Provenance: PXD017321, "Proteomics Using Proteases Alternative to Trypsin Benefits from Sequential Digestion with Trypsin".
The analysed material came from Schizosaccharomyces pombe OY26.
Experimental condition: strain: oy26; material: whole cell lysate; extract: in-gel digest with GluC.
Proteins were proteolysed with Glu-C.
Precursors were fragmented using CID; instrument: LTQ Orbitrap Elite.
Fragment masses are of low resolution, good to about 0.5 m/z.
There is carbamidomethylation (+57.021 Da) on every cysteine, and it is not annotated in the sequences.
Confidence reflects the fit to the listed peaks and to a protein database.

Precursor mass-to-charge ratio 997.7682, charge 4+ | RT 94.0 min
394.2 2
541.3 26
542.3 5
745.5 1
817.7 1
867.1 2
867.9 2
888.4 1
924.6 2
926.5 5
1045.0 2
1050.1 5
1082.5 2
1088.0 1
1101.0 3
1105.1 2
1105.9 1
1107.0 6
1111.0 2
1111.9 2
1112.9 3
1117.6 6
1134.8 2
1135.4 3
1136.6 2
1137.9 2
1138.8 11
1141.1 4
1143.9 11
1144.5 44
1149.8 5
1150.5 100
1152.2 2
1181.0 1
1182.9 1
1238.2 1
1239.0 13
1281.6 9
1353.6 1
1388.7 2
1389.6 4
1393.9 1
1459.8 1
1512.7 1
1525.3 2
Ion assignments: 541.3 is y5 or b5 | 1239.0 is b24++ | 1117.6 is b21++ | 867.1 is b16++
Proposed peptide: RLITGKTDAKSDFSLVNVSVTGSVANDPSVSSTIPPAQE
Estimated probability: 0.60
Precursor neutral mass: 3987.044 Da